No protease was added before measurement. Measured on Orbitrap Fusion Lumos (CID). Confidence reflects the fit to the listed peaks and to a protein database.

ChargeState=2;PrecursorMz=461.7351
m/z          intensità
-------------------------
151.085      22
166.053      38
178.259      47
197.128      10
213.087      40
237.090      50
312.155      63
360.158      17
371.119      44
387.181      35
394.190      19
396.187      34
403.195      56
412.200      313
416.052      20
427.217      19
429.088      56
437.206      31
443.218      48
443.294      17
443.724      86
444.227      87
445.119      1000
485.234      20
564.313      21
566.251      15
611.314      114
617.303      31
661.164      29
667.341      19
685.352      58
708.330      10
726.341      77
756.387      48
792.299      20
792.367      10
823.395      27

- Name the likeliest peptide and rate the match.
  VPDPAHSSL [99%]

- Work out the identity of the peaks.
  - 197.128: b2
- 312.155: b3
- 387.181: b8-H2O++
- 396.187: b8++
- 403.195: y8-H2O++
- 412.200: y8++
- 611.314: y6
- 617.303: b6
- 708.330: y7-H2O
- 726.341: y7
- 823.395: y8

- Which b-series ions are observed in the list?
  b2, b3, b6 and b8.